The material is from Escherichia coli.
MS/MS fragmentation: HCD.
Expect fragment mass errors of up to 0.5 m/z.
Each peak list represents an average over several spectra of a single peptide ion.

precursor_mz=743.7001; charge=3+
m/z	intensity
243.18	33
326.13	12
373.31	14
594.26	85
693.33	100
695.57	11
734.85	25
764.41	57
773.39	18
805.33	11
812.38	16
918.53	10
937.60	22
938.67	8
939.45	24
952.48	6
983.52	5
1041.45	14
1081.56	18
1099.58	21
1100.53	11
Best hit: LELDNLMETAYATAVSANFR (90%)
Modified residues: none | Elemental formula: C97H153N25O33S | Theoretical neutral mass: 2228.0783 Da | Explained intensity: 74% | Bond coverage: 6 of 19 | From protein: Succinate dehydrogenase flavoprotein subunit (sdhA, P0AC41) | Position in protein: 514-533 | Order taken from the database: L1-E2, D4-A10, Y11-T13, S16-R20
Peaks accounted for:
  594.26 y5
  693.33 y6
  764.41 y7
  1099.58 y10
  937.60 y17^2+
  243.18 b2
  918.53 y9-18
  1081.56 y10-18
  812.38 b7-17
  1041.45 b9-18
  1100.53 y10 isotope